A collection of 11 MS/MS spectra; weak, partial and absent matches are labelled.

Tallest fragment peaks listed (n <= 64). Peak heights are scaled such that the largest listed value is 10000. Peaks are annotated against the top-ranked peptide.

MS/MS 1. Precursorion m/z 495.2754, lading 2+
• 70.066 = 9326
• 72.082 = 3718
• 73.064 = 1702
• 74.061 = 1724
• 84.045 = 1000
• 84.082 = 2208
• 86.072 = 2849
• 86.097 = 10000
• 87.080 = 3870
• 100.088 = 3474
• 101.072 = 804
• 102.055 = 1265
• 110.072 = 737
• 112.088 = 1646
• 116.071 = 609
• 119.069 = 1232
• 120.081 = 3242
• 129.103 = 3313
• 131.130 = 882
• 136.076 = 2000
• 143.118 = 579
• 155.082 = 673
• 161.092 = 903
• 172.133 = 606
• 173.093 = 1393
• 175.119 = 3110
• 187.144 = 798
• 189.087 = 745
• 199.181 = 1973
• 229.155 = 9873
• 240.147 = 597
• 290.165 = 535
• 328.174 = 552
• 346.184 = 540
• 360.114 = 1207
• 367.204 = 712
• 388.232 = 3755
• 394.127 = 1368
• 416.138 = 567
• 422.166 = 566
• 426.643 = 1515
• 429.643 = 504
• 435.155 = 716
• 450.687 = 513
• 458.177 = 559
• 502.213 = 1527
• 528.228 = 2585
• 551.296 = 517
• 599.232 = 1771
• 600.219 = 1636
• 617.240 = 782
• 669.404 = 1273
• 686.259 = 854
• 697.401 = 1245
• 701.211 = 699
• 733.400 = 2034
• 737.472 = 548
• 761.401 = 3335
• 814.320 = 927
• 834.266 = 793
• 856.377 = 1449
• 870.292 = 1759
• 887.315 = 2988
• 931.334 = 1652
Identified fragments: no ion series assigned
Putative peptide: unassigned

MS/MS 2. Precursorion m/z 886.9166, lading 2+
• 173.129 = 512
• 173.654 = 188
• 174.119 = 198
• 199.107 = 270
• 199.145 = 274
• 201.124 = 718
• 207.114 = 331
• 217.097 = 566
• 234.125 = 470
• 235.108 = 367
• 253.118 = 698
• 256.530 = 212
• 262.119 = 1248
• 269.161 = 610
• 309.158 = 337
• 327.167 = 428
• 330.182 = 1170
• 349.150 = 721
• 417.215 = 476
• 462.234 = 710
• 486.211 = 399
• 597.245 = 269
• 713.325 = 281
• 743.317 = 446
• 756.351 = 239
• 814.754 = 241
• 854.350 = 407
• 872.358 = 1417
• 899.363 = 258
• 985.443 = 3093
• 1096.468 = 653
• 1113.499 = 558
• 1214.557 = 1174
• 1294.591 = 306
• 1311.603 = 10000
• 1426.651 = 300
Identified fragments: y3 at 486.211, y5 at 743.317, y6 at 872.358, y7 at 985.443, y8 at 1113.499, y9 at 1214.557, y10 at 1311.603, y11++ at 713.325, b2 at 201.124, b4 at 462.234, y4-NH3 at 597.245, y6-H2O at 854.350, y8-NH3 at 1096.468, b3-H2O at 330.182, a2 at 173.129, internal PT at 199.107, internal SF-CO at 207.114, internal SF-H2O at 217.097, internal FN-CO at 234.125, internal SF at 235.108, internal FN at 262.119, internal PTQ-H2O at 309.158, internal PTQ at 327.167, internal SFN at 349.150
Putative peptide: LSFNPTQLEEQC(+57.02)H(+57.02)I
Estimated confidence: tentative
Also possible: LSFNPTQLEE(+57.02)QC(+57.02)HI, doubtful

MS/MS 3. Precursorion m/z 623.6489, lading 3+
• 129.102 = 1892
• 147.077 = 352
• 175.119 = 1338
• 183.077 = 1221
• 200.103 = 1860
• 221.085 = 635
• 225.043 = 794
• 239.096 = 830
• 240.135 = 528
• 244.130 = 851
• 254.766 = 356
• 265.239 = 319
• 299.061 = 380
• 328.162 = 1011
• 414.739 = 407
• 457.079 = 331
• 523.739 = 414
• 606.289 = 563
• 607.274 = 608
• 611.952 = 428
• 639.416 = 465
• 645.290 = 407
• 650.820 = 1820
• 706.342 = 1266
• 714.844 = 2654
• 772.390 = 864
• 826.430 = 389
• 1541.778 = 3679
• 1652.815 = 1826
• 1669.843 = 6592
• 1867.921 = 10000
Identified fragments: y1 at 175.119, y11++ at 650.820, y12++ at 714.844, y13 at 1541.778, y14 at 1669.843, b2 at 200.103, b3 at 328.162, y12-NH3++ at 706.342, y14-NH3 at 1652.815, b2-NH3 at 183.077
Putative peptide: AQQLQNQDDNRGNIVR
Estimated confidence: fairly confident

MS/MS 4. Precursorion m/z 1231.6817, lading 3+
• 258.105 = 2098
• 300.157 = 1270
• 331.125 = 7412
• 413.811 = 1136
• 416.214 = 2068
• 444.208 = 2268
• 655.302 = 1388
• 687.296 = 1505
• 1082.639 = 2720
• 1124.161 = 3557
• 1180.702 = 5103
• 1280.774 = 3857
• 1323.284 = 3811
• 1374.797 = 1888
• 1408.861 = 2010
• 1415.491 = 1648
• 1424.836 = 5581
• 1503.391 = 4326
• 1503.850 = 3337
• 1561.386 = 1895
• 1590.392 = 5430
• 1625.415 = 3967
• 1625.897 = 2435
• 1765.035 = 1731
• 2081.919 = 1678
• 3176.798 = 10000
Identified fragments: y11 at 1082.639, y13 at 1280.774, y14 at 1408.861, y18 at 1765.035, y23++ at 1124.161, y24++ at 1180.702, y27++ at 1323.284, y31++ at 1503.391, b3 at 331.125, b4 at 444.208, b7 at 687.296, a4 at 416.214, internal DLA at 300.157
Putative peptide: TNDLAGDGTTTSVVLAQGLIAEGVKVVAAGANPVLITR at M+1
Estimated confidence: fairly confident

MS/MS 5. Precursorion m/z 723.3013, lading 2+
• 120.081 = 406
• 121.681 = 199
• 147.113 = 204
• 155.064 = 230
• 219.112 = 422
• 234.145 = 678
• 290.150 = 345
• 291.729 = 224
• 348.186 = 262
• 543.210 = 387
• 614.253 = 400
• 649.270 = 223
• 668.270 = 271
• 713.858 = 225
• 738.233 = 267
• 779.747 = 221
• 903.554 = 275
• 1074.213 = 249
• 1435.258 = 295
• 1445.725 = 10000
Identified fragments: y1 at 147.113, y2 at 234.145, y3 at 348.186, y6 at 649.270, y9++ at 543.210, y11++ at 614.253, b2 at 219.112, b3 at 290.150, b6 at 668.270, immonium F at 120.081
Putative peptide: FAAAC(+47.98)REGEDNSK
Estimated confidence: fairly confident

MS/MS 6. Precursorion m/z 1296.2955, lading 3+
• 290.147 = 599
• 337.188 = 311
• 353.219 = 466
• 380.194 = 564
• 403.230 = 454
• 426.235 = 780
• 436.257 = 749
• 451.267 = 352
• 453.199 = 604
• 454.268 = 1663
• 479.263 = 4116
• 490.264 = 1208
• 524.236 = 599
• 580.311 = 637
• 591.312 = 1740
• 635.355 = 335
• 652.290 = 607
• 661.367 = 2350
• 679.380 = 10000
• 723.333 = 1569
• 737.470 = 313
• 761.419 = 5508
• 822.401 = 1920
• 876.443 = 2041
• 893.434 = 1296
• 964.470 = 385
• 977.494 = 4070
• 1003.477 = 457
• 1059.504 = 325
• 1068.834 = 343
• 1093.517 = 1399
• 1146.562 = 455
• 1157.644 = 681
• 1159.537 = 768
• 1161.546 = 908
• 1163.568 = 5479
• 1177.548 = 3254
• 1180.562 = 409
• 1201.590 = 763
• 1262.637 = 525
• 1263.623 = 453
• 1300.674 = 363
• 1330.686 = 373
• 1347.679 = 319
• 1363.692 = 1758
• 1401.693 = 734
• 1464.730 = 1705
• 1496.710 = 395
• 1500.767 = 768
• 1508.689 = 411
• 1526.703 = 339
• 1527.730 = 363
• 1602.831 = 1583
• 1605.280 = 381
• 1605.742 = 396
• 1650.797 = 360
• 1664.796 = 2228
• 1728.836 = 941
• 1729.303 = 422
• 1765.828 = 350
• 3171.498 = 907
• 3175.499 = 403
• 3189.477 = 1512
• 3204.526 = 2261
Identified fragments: y8 at 1003.477, y10 at 1177.548, y13 at 1508.689, b22++ at 1263.623, y10-H2O at 1159.537
Putative peptide: MVILSNVSLFSC(+57.02)C(+57.02)NISQKPSLFSPSSRSSHC(+47.98)PIR
Estimated confidence: doubtful

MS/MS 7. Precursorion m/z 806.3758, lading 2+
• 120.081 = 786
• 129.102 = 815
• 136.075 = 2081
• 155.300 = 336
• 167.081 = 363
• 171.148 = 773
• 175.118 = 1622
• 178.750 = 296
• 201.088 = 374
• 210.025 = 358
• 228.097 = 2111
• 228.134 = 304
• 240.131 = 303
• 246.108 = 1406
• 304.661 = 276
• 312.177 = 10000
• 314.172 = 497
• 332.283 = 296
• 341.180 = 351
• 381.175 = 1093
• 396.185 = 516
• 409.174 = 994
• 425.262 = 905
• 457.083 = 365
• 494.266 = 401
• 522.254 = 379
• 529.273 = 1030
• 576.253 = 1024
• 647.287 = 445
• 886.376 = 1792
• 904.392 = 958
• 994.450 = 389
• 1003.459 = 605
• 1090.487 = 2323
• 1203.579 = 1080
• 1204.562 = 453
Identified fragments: y1 at 175.118, y2 at 312.177, y3 at 425.262, y4 at 576.253, y5 at 647.287, y7 at 904.392, y8 at 1003.459, y9 at 1090.487, y10 at 1203.579, b3 at 246.108, b4 at 409.174, b5 at 522.254, y7-H2O at 886.376, b3-H2O at 228.097, a4 at 381.175, immonium Y at 136.075
Putative peptide: SSAYLSVEQAC(+47.98)IHR
Estimated confidence: fairly confident

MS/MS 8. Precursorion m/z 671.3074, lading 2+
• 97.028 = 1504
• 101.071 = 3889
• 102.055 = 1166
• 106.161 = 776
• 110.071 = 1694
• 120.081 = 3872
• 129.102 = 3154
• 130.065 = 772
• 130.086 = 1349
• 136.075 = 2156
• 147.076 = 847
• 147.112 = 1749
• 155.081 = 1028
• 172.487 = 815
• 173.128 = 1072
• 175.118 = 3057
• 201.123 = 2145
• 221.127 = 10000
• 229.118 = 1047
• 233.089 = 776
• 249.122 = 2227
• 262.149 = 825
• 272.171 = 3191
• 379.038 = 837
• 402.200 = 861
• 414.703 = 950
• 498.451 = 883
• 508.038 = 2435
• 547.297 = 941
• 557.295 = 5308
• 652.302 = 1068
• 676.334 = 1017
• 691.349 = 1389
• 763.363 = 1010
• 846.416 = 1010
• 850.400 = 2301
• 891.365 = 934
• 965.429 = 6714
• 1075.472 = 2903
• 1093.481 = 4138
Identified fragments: y1 at 175.118, y2 at 272.171, y4 at 547.297, y5 at 676.334, y6 at 763.363, y7 at 850.400, y8 at 965.429, y9 at 1093.481, b2 at 249.122, y9-H2O at 1075.472, a2 at 221.127, immonium Q at 101.071, immonium E at 102.055, immonium F at 120.081
Putative peptide: TFQDSSEFQPR
Estimated confidence: confident

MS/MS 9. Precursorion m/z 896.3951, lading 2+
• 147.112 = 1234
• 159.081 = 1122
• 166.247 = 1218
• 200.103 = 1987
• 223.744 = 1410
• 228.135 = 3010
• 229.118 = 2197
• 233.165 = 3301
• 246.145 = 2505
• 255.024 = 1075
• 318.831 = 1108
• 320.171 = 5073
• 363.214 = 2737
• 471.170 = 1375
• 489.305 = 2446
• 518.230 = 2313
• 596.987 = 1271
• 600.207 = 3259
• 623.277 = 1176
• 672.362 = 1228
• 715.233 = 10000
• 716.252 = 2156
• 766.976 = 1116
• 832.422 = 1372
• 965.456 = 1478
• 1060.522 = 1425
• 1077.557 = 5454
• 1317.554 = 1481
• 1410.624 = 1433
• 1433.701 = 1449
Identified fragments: y2 at 246.145, y10 at 1077.557, b2 at 320.171, b3 at 471.170, b4 at 600.207, b5 at 715.233, b10 at 1317.554, y2-H2O at 228.135, y2-NH3 at 229.118, y10-NH3 at 1060.522, internal AQ at 200.103
Putative peptide: YRC(+47.98)EDPKFTEGTAQV
Estimated confidence: tentative

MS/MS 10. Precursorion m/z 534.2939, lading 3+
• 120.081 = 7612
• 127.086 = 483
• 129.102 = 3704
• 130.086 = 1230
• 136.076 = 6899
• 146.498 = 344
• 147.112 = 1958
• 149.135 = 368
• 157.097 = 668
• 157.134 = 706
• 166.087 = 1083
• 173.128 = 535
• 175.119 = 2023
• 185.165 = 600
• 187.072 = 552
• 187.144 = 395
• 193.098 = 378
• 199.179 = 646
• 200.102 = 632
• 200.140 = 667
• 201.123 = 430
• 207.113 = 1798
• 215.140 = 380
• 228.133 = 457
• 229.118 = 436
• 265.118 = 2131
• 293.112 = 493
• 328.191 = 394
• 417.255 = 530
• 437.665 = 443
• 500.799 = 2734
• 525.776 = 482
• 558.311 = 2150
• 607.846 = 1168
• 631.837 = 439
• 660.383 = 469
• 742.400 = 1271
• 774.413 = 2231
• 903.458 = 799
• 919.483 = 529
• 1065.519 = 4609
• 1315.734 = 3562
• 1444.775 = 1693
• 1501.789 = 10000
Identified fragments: y1 at 175.119, y8++ at 500.799, y9++ at 558.311, y10++ at 607.846, y11 at 1315.734, y12 at 1444.775, y13 at 1501.789, b2 at 157.097, y13-H2O++ at 742.400, a2 at 129.102, internal TV-CO at 173.128, internal GE at 187.072, internal TV at 201.123, internal DL at 229.118
Putative peptide: VGETVDLVGLRE(+57.02)TR
Estimated confidence: leaning

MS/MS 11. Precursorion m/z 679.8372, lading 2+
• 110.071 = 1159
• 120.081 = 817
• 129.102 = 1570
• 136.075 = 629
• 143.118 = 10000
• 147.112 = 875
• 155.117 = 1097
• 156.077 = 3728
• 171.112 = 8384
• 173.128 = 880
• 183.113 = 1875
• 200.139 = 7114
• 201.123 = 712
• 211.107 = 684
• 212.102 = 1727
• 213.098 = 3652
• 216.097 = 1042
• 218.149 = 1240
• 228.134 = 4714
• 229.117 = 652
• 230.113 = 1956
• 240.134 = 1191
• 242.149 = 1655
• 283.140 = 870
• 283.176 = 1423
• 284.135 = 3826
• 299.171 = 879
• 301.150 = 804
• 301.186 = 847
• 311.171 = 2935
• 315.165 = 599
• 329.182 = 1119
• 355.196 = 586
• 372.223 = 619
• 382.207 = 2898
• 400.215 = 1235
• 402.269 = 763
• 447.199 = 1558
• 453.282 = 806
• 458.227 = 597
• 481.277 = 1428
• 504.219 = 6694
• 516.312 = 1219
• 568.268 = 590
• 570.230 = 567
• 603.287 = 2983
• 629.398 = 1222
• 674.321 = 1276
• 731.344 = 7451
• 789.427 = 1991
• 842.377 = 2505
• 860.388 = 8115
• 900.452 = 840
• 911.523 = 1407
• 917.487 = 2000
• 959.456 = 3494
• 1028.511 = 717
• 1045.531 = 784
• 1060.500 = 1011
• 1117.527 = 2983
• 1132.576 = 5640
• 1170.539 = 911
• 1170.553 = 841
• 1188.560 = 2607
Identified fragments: y1 at 156.077, y2 at 213.098, y3 at 284.135, y4 at 447.199, y5 at 504.219, y6 at 603.287, y7 at 674.321, y8 at 731.344, y9 at 860.388, y10 at 959.456, y11 at 1060.500, y12 at 1117.527, y13 at 1188.560, b2 at 171.112, b3 at 242.149, b4 at 299.171, b5 at 400.215, y9-H2O at 842.377, y13-H2O at 1170.553, b5-H2O at 382.207, b6-H2O at 481.277, a2 at 143.118, a5 at 372.223, internal TV-CO at 173.128, internal TV-H2O at 183.113, internal TV at 201.123, internal VE-H2O at 211.107, internal AGT-H2O at 212.102, internal VAG at 228.134, internal VE at 229.117, internal AGT at 230.113, internal VAGT at 329.182, immonium H at 110.071, immonium Y at 136.075
Putative peptide: AVAGTVEGAVGYAGH
Estimated confidence: confident

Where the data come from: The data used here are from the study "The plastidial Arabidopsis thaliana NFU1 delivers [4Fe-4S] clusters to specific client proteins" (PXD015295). The biological material was derived from Arabidopsis thaliana. The digest was prepared with trypsin. The instrument in this experiment was Q Exactive. Multiply charged fragments may be listed at their singly charged m/z, since the data were charge-deconvoluted.